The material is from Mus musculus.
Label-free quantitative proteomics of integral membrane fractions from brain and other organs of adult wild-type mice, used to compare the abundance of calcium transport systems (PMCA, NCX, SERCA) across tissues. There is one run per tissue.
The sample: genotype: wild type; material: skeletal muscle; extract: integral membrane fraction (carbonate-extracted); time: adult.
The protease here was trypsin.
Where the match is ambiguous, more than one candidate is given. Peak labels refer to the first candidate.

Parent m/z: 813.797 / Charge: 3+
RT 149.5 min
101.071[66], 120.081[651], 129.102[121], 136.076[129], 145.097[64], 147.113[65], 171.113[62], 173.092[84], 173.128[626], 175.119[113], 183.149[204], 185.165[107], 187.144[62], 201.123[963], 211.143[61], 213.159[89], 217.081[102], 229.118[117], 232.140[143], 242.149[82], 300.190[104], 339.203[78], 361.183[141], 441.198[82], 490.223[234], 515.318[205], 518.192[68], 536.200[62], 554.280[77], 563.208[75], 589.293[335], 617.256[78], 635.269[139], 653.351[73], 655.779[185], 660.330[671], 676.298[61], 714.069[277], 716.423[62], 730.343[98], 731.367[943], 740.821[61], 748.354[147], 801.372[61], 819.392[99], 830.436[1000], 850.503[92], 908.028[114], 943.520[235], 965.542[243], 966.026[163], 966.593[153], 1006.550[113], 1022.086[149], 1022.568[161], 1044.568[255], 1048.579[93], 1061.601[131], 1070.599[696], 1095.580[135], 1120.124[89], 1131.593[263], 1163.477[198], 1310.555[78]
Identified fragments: y1 +K 147.113, y5 515.318, y9 966.593, y17++ 908.028, y18++ +D 965.542, y19++ +L 1022.086, y20++ +P 1070.599, y20+++ 714.069, y21++ +V 1120.124, b2 +SL 201.123, b3 +V 300.190, y1-H2O 129.102, y20-H2O++ 1061.601, a2 173.128, internal PLQ 339.203, Q immonium 101.071
Interpretation: SLVPLDDLVGIISLPLQIPTLGK and a calcium ion in place of two protons (+37.947 Da), position not fixed by the fragments (weak)